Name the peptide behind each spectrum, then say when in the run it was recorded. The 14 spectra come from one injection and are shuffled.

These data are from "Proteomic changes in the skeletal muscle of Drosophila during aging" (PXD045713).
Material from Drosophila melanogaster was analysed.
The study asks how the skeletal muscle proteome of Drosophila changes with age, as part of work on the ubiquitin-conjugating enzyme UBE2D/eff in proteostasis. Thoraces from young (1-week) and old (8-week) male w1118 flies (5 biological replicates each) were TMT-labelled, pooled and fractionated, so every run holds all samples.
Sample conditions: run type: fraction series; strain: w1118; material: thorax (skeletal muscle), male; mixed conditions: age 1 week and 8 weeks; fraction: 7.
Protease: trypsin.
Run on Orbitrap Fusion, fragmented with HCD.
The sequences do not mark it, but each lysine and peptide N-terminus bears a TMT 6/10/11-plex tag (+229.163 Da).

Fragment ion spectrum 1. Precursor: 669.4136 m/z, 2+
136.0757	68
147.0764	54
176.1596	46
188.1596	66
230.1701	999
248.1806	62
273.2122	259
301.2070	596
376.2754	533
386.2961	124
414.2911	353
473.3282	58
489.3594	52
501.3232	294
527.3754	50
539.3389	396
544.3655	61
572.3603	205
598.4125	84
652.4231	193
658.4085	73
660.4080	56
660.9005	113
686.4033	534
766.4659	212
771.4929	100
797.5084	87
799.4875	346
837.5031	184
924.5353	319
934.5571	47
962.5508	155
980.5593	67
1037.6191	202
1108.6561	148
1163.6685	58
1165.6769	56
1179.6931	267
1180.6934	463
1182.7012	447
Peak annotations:
mz,ion
376.2754,y1
539.3389,y2
652.4231,y3
766.4659,y4
837.5031,y5
924.5353,y6
1037.6191,y7
301.2070,b1
414.2911,b2
501.3232,b3
572.3603,b4
686.4033,b5
799.4875,b6
962.5508,b7
273.2122,a1
386.2961,a2
473.3282,a3
544.3655,a4
658.4085,a5
771.4929,a6
934.5571,a7
660.4080,precursor-H2O++
660.9005,precursor-NH3++
136.0757,Y immonium
230.1701,intact tag
Suggested sequence: ALSANLYK, 0.99
Elution time: 60.6 minutes

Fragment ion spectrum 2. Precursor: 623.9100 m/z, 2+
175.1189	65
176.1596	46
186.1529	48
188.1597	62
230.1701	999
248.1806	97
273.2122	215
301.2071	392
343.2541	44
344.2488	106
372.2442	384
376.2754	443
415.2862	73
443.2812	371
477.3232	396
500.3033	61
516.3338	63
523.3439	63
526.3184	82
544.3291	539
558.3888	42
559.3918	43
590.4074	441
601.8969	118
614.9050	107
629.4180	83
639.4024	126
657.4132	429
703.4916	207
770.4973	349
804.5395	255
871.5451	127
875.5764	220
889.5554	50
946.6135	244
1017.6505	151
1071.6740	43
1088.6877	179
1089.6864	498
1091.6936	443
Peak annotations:
mz,ion
376.2754,y1
477.3232,y2
590.4074,y3
703.4916,y4
804.5395,y5
875.5764,y6
946.6135,y7
301.2071,b1
372.2442,b2
443.2812,b3
544.3291,b4
657.4132,b5
770.4973,b6
871.5451,b7
526.3184,b4-H2O
639.4024,b5-H2O
273.2122,a1
344.2488,a2
415.2862,a3
516.3338,a4
629.4180,a5
614.9050,precursor-H2O++
230.1701,intact tag
Suggested sequence: AAATILTK, 0.99
Elution time: 60.6 minutes

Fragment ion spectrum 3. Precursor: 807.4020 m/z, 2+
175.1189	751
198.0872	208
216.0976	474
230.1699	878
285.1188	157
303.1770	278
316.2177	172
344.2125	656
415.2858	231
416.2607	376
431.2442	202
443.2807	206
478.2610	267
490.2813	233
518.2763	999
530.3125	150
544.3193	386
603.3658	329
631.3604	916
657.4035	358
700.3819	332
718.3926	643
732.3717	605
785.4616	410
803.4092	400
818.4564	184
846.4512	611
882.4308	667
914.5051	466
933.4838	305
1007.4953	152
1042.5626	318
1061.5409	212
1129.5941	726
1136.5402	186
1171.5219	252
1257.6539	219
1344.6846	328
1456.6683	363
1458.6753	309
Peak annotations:
mz,ion
175.1189,y1
478.2610,y4
882.4308,y8
1171.5219,y11
344.2125,b1
443.2807,b2
530.3125,b3
732.3717,b5
803.4092,b6
1007.4953,b8
1136.5402,b9
316.2177,a1
415.2858,a2
230.1699,intact tag
Suggested sequence: NVSSDAFGETTTR, 0.99
Elution time: 35.5 minutes

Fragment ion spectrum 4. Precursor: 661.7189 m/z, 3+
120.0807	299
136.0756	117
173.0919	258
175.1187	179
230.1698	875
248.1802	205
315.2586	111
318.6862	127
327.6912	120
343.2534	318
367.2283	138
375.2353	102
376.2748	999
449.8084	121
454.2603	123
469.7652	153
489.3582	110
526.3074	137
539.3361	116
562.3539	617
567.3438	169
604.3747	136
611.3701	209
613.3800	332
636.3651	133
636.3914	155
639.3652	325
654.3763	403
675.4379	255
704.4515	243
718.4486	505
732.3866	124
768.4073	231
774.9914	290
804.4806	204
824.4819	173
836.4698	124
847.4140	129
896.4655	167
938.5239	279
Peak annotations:
mz,ion
376.2748,y1
562.3539,y2
675.4379,y3
804.4806,y4
367.2283,b1
454.2603,b2
567.3438,b3
654.3763,b4
327.6912,b4++
824.4819,b6
938.5239,b7
469.7652,b7++
526.3074,b8++
636.3651,b4-H2O
318.6862,b4-H2O++
230.1698,intact tag
Suggested sequence: HSLSIGNLQELWK, 0.99
Elution time: 102.1 minutes

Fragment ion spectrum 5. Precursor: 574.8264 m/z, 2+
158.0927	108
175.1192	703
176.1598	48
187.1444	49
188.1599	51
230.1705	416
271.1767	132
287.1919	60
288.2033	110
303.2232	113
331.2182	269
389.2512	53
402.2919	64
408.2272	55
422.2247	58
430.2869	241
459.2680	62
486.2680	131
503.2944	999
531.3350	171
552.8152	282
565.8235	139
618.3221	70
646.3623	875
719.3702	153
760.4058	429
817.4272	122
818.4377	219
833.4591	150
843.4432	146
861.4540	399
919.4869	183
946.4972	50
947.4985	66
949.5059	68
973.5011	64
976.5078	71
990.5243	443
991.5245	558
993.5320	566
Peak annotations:
mz,ion
175.1192,y1
288.2033,y2
389.2512,y3
503.2944,y4
618.3221,y5
719.3702,y6
818.4377,y7
331.2182,b1
430.2869,b2
531.3350,b3
646.3623,b4
760.4058,b5
861.4540,b6
158.0927,y1-NH3
271.1767,y2-NH3
486.2680,y4-NH3
843.4432,b6-H2O
303.2232,a1
402.2919,a2
833.4591,a6
565.8235,precursor-H2O++
230.1705,intact tag
Suggested sequence: TVTDNTIR, 0.99
Elution time: 30.6 minutes

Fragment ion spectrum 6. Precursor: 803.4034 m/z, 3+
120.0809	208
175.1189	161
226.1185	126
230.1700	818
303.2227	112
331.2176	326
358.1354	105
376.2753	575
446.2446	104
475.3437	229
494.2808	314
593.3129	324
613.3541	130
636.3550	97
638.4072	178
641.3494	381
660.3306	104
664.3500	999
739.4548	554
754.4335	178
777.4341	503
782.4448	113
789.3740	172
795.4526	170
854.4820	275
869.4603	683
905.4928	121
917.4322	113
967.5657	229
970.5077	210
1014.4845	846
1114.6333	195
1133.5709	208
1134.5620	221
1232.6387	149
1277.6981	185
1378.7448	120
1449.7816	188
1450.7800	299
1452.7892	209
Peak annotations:
mz,ion
175.1189,y1
660.3306,y5
789.3740,y6
917.4322,y7
1014.4845,y8
446.2446,b2
593.3129,b3
664.3500,b4
777.4341,b5
905.4928,b6
1134.5620,b8
636.3550,a4
358.1354,internal-QND
120.0809,F immonium
230.1700,intact tag
Suggested sequence: DTFAIQNDFLPQEEEQVR, 0.98
Elution time: 92.0 minutes

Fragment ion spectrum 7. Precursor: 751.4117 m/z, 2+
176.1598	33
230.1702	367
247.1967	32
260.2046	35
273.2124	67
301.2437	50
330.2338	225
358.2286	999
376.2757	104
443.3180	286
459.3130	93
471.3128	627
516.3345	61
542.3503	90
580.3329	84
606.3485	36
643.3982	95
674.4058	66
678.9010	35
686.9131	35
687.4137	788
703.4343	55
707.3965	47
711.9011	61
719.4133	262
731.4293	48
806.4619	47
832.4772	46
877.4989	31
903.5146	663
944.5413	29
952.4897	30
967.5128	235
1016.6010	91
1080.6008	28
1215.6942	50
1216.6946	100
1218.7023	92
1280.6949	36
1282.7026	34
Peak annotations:
mz,ion
376.2757,y1
358.2286,b1
471.3128,b2
731.4293,b4
832.4772,b5
459.3130,y2-CH4SO
606.3485,y3-CH4SO
707.3965,y4-CH4SO
967.5128,y6-CH4SO
1080.6008,y7-CH4SO
330.2338,a1
443.3180,a2
703.4343,a4
719.4133,precursor-CH4SO++
230.1702,intact tag
Suggested sequence: QIPYTM(ox)M(ox)K, 0.99
Elution time: 44.5 minutes

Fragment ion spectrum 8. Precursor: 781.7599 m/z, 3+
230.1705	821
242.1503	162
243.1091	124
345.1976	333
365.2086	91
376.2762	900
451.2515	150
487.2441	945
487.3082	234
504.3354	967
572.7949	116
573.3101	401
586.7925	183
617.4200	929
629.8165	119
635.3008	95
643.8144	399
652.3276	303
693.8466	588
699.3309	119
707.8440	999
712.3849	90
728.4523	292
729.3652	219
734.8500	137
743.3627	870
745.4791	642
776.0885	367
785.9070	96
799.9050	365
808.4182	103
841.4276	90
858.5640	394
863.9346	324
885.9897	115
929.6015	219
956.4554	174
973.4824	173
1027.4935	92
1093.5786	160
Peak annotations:
mz,ion
376.2762,y1
504.3354,y2
617.4200,y3
745.4791,y4
858.5640,y5
929.6015,y6
885.9897,y13++
345.1976,b1
573.3101,b3
365.2086,b4++
973.4824,b6
487.2441,b6++
586.7925,b8++
643.8144,b9++
707.8440,b10++
743.3627,b11++
799.9050,b12++
863.9346,b13++
487.3082,y2-NH3
728.4523,y4-NH3
712.3849,b4-NH3
841.4276,b5-NH3
956.4554,b6-NH3
1027.4935,b7-NH3
635.3008,b9-NH3++
699.3309,b10-NH3++
734.8500,b11-NH3++
776.0885,precursor-NH3+++
242.1503,internal-LQ
243.1091,internal-QN
230.1705,intact tag
Suggested sequence: DLDREDAQNQALQLQK, 0.99
Elution time: 48.7 minutes

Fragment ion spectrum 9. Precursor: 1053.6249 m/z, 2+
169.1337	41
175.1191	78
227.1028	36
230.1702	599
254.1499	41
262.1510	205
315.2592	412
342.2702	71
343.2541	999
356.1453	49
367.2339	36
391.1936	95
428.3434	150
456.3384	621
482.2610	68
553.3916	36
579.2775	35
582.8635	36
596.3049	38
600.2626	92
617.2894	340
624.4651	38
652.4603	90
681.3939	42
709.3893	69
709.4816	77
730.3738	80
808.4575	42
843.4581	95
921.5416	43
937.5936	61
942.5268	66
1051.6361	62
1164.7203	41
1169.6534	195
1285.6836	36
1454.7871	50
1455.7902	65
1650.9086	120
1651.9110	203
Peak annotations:
mz,ion
175.1191,y1
262.1510,y2
391.1936,y3
617.2894,y5
730.3738,y6
843.4581,y7
942.5268,y8
1169.6534,y10
1454.7871,y13
1650.9086,y15
343.2541,b1
456.3384,b2
553.3916,b3
652.4603,b4
709.4816,b5
937.5936,b7
1051.6361,b8
1164.7203,b9
600.2626,y5-NH3
315.2592,a1
428.3434,a2
624.4651,a4
227.1028,internal-PE
254.1499,internal-PVG
356.1453,internal-PEE
367.2339,internal-LPVG
482.2610,internal-PVGLD
596.3049,internal-PVGLDN
230.1702,intact tag
1455.7902,y13 isotope
1651.9110,y15 isotope
Suggested sequence: LLPVGLDNLVLIPEESR, 0.99
Elution time: 142.4 minutes

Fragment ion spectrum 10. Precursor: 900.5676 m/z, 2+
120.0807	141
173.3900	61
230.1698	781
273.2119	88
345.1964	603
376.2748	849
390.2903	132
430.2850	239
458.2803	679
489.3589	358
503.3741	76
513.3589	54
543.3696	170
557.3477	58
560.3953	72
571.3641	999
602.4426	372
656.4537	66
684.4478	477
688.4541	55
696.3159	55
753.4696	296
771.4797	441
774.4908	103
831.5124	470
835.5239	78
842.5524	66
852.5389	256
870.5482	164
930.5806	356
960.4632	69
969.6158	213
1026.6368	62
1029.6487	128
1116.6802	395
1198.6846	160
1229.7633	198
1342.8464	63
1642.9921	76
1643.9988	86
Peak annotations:
mz,ion
376.2748,y1
489.3589,y2
602.4426,y3
774.4908,y5
831.5124,y6
930.5806,y7
1029.6487,y8
1116.6802,y9
1229.7633,y10
1342.8464,y11
345.1964,b1
458.2803,b2
571.3641,b3
684.4478,b4
771.4797,b5
870.5482,b6
969.6158,b7
1026.6368,b8
1198.6846,b10
753.4696,b5-H2O
852.5389,b6-H2O
430.2850,a2
543.3696,a3
656.4537,a4
842.5524,a6
230.1698,intact tag
Suggested sequence: DLLISVVGGDIIK, 0.99
Elution time: 133.6 minutes

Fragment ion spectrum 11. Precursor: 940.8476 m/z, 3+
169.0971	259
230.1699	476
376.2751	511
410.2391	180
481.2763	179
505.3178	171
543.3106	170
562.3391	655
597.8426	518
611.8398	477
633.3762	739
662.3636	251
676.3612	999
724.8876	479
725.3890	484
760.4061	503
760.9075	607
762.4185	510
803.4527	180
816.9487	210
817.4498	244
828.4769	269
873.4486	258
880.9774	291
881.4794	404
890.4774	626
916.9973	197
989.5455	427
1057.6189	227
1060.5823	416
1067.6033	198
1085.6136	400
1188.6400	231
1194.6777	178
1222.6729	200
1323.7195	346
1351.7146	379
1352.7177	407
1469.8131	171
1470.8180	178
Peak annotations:
mz,ion
376.2751,y1
505.3178,y2
562.3391,y3
633.3762,y4
762.4185,y5
890.4774,y6
989.5455,y7
1060.5823,y8
1188.6400,y9
1469.8131,y12
828.4769,b5
1085.6136,b8
543.3106,b8++
1222.6729,b9
611.8398,b9++
1351.7146,b10
676.3612,b10++
724.8876,b11++
760.4061,b12++
816.9487,b13++
880.9774,b14++
873.4486,y6-NH3
1067.6033,b8-H2O
1057.6189,a8
1194.6777,a9
1323.7195,a10
169.0971,internal-PA
410.2391,internal-PAIQ
481.2763,internal-PAIQA
230.1699,intact tag
725.3890,b11++ isotope
760.9075,b12++ isotope
817.4498,b13++ isotope
881.4794,b14++ isotope
1352.7177,b10 isotope
1470.8180,y12 isotope
Suggested sequence: RLEAELGSHEPAIQAVQEAGEK, 0.99
Elution time: 62.7 minutes

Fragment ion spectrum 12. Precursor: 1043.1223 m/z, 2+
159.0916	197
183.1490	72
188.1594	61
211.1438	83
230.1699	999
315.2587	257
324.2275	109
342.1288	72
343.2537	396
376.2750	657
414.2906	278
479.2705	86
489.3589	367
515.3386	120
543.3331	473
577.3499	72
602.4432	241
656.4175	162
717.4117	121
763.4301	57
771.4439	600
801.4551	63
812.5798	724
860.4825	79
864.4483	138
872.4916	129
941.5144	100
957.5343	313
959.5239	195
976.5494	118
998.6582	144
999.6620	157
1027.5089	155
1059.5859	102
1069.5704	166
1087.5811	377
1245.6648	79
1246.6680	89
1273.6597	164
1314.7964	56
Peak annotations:
mz,ion
376.2750,y1
489.3589,y2
602.4432,y3
812.5798,y5
998.6582,y6
1314.7964,y9
343.2537,b1
414.2906,b2
543.3331,b3
656.4175,b4
771.4439,b5
872.4916,b6
959.5239,b7
1087.5811,b8
1273.6597,b9
941.5144,b7-H2O
1069.5704,b8-H2O
315.2587,a1
515.3386,a3
1059.5859,a8
1245.6648,a9
183.1490,internal-PL-CO
211.1438,internal-PL
324.2275,internal-PLL
159.0916,W immonium
230.1699,intact tag
999.6620,y6 isotope
1246.6680,a9 isotope
Suggested sequence: IAELDTSQWPLLLK, 0.99
Elution time: 139.3 minutes

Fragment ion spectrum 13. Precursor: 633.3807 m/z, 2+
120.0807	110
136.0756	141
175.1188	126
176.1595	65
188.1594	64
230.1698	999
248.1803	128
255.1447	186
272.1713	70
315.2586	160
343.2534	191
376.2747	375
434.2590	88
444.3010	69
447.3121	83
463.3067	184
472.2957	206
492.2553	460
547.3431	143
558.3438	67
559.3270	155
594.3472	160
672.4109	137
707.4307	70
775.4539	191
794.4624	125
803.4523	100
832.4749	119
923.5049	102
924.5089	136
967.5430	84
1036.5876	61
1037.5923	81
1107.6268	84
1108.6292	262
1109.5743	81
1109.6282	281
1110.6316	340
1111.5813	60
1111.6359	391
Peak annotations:
mz,ion
376.2747,y1
463.3067,y2
594.3472,y3
707.4307,y4
794.4624,y5
923.5049,y6
343.2534,b1
472.2957,b2
559.3270,b3
672.4109,b4
803.4523,b5
315.2586,a1
444.3010,a2
775.4539,a5
230.1698,intact tag
Suggested sequence: LESLMSK, 0.99
Elution time: 75.7 minutes

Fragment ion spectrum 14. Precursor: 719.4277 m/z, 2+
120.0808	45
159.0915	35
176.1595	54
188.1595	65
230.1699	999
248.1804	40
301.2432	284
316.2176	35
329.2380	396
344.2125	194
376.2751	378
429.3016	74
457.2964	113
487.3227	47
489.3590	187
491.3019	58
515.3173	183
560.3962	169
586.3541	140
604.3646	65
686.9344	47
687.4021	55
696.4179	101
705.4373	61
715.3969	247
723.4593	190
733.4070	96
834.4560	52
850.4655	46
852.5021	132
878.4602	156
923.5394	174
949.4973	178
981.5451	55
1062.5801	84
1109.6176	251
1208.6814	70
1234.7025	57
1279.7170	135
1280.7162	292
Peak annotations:
mz,ion
376.2751,y1
489.3590,y2
560.3962,y3
723.4593,y4
852.5021,y5
923.5394,y6
1109.6176,y7
329.2380,b1
515.3173,b2
586.3541,b3
715.3969,b4
878.4602,b5
949.4973,b6
1062.5801,b7
301.2432,a1
487.3227,a2
687.4021,a4
850.4655,a5
159.0915,W immonium
230.1699,intact tag
Suggested sequence: VWAEYALK, 0.99
Elution time: 91.0 minutes